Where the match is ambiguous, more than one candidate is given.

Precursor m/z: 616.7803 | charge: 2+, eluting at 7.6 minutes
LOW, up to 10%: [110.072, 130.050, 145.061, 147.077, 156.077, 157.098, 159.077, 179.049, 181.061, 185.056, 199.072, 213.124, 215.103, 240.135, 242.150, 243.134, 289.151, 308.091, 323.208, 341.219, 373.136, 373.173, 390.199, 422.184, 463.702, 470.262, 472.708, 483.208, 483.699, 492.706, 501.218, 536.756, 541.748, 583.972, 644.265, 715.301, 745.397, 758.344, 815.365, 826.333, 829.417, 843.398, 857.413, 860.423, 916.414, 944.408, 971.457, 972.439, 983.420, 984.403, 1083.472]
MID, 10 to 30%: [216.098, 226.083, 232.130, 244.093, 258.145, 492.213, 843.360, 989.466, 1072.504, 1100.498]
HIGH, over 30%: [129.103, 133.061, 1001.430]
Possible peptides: {"NEEDRAQTGVN": "near certain, 99%"}
PTMs: none; Precursor error: +2.5 ppm; Share of listed intensity explained: 82%; Backbone bonds with an ion: 9 of 10; Protein's organism: Mus musculus; Measured neutral mass: 1231.546 Da
Annotated peaks: 133.061 [y1] | 1001.430 [b9] | 129.103 [internal GV-CO] | 1100.498 [b10] | 216.098 [a2] | 843.360 [b7] | 244.093 [b2] | 1072.504 [a10] | 989.466 [y9] | 492.213 [b9-H2O^2+] | 232.130 [y2] | 258.145 [internal TGV] | 226.083 [b2-H2O] | 501.218 [b9^2+] | 240.135 [internal TGV-H2O] | 944.408 [b8] | 972.439 [y9-NH3] | 984.403 [b9-NH3] | 390.199 [y4] | 860.423 [y8] | 815.365 [a7] | 159.077 [internal TG] | 1083.472 [b10-NH3] | 644.265 [b5] | 715.301 [b6] | 157.098 [internal GV] | 373.136 [b3] | 463.702 [b8-H2O^2+] | 289.151 [y3] | 916.414 [a8] | 492.706 [b9-NH3^2+] | 215.103 [y2-NH3] | 843.398 [y8-NH3] | 472.708 [b8^2+] | 983.420 [b9-H2O] | 541.748 [b10-H2O^2+] | 373.173 [y4-NH3] | 826.333 [b7-NH3] | 422.184 [b7^2+] | 971.457 [y9-H2O] | 745.397 [y7]

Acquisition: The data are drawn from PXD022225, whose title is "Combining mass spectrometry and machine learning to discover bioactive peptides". Sample: Mus musculus. No protease was added before measurement. Fragmentation technique: HCD.